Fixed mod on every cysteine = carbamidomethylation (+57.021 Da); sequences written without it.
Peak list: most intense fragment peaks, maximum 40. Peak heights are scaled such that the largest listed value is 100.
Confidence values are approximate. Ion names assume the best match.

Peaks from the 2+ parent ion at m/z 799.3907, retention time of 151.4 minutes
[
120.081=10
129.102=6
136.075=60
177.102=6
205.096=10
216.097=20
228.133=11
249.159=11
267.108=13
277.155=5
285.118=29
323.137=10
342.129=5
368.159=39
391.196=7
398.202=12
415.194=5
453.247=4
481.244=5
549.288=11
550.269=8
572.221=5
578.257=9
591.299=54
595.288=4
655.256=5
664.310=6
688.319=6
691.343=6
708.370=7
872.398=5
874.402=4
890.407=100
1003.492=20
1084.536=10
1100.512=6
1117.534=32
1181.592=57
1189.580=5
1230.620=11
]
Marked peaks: 549.29 y5 | 664.31 y6 | 890.41 y8 | 1003.49 y9 | 1117.53 y10 | 1230.62 y11 | 205.10 b2 | 368.16 b3 | 481.24 b4 | 595.29 b5 | 708.37 b6 | 129.10 y1-H2O | 872.40 y8-H2O | 1100.51 y10-NH3 | 550.27 y10-H2O^2 | 578.26 b5-NH3 | 691.34 b6-NH3 | 177.10 a2 | 453.25 a4 | 228.13 int. IN | 249.16 int. YI-CO | 277.16 int. YI | 342.13 int. PED | 391.20 int. YIN | 572.22 int. PEDTE | 120.08 F immonium | 136.08 Y immonium
Likeliest peptide: GFYINLPEDTETAK, 99%
Mods: none; Molecular formula: C72H108N16O25; Monoisotopic mass: 1596.7672 Da; Precursor error: -0.2 ppm; From protein: Set1/Ash2 histone methyltransferase complex subunit ASH2 (ASH2L, Q9UBL3); Protein positions: 487-500; Precursor neutral mass: 1596.767 Da; Stretches of unproven order: G1-F2, P7-E8, T10-K14

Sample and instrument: Species sampled: Homo sapiens. Recorded for this sample: strain: K562; treatment: none (nuclear proteome); extract: nuclear extract, FASP digest; method: label-free, UPS2 spike-in. Ions fragmented via HCD.